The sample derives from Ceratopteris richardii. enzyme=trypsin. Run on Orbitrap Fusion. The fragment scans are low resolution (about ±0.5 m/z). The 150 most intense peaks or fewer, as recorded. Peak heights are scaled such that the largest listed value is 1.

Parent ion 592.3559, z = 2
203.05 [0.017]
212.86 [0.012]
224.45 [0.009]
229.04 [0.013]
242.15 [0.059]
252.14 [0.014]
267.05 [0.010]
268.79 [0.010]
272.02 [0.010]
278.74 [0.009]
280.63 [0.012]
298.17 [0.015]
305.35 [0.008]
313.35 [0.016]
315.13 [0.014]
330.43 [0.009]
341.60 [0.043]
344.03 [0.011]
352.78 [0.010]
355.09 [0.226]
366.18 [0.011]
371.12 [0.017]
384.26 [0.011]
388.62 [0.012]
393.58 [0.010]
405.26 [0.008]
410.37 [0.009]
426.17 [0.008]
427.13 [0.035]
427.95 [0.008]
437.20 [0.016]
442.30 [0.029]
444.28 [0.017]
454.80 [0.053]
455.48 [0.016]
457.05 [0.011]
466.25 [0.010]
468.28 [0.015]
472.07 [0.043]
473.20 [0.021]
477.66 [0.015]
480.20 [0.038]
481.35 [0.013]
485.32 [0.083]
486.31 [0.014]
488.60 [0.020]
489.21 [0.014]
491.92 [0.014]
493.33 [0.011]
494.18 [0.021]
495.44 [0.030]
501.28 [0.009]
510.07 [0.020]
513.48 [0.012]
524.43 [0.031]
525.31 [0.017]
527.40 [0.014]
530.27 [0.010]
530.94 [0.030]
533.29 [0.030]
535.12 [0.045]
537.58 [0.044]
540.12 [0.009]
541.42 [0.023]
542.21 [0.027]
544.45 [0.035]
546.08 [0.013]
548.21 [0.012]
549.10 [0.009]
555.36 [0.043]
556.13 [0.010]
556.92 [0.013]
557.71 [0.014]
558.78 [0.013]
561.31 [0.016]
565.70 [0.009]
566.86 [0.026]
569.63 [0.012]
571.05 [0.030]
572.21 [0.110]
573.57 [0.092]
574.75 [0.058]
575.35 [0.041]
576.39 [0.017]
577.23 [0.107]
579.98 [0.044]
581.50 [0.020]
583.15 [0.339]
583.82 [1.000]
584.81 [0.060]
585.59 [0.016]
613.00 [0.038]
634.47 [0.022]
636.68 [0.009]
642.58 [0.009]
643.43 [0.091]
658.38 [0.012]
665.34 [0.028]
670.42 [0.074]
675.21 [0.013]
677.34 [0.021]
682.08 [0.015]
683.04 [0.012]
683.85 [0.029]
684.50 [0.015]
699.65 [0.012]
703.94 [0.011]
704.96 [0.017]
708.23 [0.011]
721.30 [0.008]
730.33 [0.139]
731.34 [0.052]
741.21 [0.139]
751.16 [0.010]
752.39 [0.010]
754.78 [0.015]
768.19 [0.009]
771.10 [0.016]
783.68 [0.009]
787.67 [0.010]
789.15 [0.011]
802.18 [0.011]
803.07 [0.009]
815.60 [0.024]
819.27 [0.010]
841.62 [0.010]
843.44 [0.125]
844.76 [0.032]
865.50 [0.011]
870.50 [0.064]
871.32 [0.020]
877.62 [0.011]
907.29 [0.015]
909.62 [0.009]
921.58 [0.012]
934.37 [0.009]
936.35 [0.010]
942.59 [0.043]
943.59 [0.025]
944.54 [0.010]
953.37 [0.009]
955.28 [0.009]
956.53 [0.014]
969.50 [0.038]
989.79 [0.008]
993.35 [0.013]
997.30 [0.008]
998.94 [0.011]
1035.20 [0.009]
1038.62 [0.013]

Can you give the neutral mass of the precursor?
Multiplying (m/z − 1.00728) by 2 gives a neutral mass of 1182.697 Da.

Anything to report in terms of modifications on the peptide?
None.

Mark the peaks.
242.15 b(2), 485.32 y(4), 486.31 y(4) M+1, 524.43 b(5)-17, 541.42 b(5), 555.36 y(5)-17, 572.21 y(5), 583.82 precursor-18(2+), 643.43 y(6), 730.33 y(7), 731.34 y(7) M+1, 843.44 y(8), 942.59 y(9), 943.59 y(9) M+1

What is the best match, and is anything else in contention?
1. QLVLSASPLQK [high, 99%]

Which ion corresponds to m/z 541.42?
The ion b(5) accounts for m/z 541.42: the first 5 residues (QLVLS), charge 1+.

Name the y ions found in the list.
y4, y5, y6, y7, y8 and y9.

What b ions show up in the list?
b2 and b5.

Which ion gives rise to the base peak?
The peak at m/z 583.82 comes from precursor-18(2+), that is, the whole peptide after loss of water.